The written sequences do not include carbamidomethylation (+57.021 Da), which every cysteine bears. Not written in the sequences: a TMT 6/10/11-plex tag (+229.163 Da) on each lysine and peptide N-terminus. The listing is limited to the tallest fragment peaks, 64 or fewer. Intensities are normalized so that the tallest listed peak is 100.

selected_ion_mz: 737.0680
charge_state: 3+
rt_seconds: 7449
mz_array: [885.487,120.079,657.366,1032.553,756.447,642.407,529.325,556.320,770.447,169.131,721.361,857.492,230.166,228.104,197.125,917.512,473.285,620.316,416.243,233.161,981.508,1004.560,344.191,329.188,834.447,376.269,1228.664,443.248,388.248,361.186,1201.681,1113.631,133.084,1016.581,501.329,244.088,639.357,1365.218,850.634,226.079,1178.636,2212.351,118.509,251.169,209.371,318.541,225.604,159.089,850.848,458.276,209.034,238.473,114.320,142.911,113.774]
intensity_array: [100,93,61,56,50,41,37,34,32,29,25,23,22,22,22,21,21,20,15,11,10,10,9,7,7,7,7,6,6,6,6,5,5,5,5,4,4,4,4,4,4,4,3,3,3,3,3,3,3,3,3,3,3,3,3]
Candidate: WLLNEFPVFITM(ox)D(-h2o)K
ID confidence: strong
Mods: oxidation on M12 and dehydration on D13
Elemental formula: C101[13C]8H163N19[15N]2O25S
Share of listed intensity explained: 88%
Cleavages seen: 12 of 13
Protein: Contactin-1 (Cntn1, P12960)
Residues: 172-185
Measured neutral mass: 2208.182 Da
Fragment matches: 120.079 imm(F), 159.089 imm(W), 169.131 internal-PV-CO, 197.125 internal-PV, 226.079 internal-NE-H2O, 230.166 tag ion, 244.088 internal-NE, 329.188 y4-CH4SO 2+, 344.191 internal-FPV, 361.186 y4 2+, 376.269 y1, 388.248 a1, 416.243 b1, 473.285 y2, 501.329 a2, 529.325 b2, 556.320 y3-CH4SO, 620.316 y3, 642.407 b3, 657.366 y4-CH4SO, 721.361 y4, 756.447 b4, 770.447 y5-CH4SO, 834.447 y5, 857.492 a5, 885.487 b5, 917.512 y6-CH4SO, 981.508 y6, 1004.560 a6, 1016.581 y7-CH4SO, 1032.553 b6, 1113.631 y8-CH4SO, 1228.664 b8

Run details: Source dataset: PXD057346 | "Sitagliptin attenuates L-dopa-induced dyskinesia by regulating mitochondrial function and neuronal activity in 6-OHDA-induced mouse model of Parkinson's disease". Sample from Mus musculus. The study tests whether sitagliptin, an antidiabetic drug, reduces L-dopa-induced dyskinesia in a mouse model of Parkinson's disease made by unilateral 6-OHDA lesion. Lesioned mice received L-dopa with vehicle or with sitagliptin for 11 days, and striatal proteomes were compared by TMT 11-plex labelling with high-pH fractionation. Conditions of this sample: run type: fraction series; material: striatum; mixed conditions: vehicle + L-dopa and sitagliptin + L-dopa; fraction: fraction 03. Peptides were produced with trypsin as the protease. Mass spectrometer: Orbitrap Exploris 240. Fragmentation method: HCD.